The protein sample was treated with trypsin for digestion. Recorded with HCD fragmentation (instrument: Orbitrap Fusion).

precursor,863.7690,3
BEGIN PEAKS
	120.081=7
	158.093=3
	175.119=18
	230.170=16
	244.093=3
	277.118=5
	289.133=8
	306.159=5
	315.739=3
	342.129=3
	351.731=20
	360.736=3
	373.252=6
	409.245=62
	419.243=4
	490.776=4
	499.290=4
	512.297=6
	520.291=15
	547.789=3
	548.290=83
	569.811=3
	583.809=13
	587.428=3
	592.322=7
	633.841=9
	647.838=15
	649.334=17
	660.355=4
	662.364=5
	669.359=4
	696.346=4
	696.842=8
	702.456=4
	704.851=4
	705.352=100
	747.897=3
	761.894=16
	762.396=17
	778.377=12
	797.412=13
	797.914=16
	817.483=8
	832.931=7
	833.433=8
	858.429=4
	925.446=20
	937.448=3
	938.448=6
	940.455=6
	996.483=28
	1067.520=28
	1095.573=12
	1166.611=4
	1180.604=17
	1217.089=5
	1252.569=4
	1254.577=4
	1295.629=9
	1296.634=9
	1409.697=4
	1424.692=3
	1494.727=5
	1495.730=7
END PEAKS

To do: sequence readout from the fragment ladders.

With a charge of 3+, the precursor at m/z 863.7690 amounts to 2588.285 Da as a neutral molecule.

Beginning at water plus a proton (19.018), read the y ions from the C-terminus:
y1 175.119: +156.101 = R
y2 306.159: +131.040 = M
y3 419.243: +113.084 = L/I
y4 520.291: +101.048 = T
y5 649.334: +129.043 = E
y6 778.377: +129.043 = E
y7 925.446: +147.069 = F
y8 996.483: +71.037 = A
y9 1067.520: +71.037 = A
y10 1180.604: +113.084 = L/I
y11 1295.629: +115.025 = D
y13 1494.727: +199.098 = tentatively A + Q, order unknown
Delta (MH+ - last y): 1094.57 = a gap, left open

With a proton (1.007) as the starting point, the b ladder from the N-terminus reads:
b1 587.428: +586.421 = K(+229.16) with the terminal +229.16
b2 702.456: +115.028 = D
b3 817.483: +115.027 = D
b5 1095.573: +278.090 = tentatively D + Y, or F + M, or M + M(+15.99), order unknown
b6 1166.611: +71.038 = A
b8 1409.697: +243.086 = tentatively D + Q, or E + N, or G + W, order unknown

The complement of y 1295.629 lies 128.06 from b 1166.611: Q

Result: [TMT6plex]-K[TMT6plex]DD<gap 278.090>AQDLAAFEETLMR, incomplete where a mass is shown. L stands for leucine or isoleucine, which have the same mass.

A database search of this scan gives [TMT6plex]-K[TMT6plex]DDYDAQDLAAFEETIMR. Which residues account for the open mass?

- YD: calculated 278.090, observed 278.090
Peptide mass: 2588.283 Da (calculated).

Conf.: almost certain
Peaks accounted for:
imm. F	120.081
y1-NH3	158.093
y1	175.119
tag ion	230.170
internal-QD	244.093
internal-FE	277.118
y2-NH3	289.133
y2	306.159
b2^2	351.731
b3^2	409.245
y3	419.243
b4^2	490.776
y4	520.291
b5^2	548.290
b6^2	583.809
b1	587.428
b7^2	647.838
y5	649.334
b8-H2O^2	696.346
b8-NH3^2	696.842
b2	702.456
b8^2	705.352
b9^2	761.894
b9^2 iso1	762.396
y6	778.377
b10^2	797.412
b10^2 iso1	797.914
b3	817.483
b11^2	832.931
b11^2 iso1	833.433
y7	925.446
y8	996.483
y9	1067.520
b5	1095.573
b6	1166.611
y10	1180.604
y11	1295.629
y11 iso1	1296.634
b8	1409.697
y13	1494.727
y13 iso1	1495.730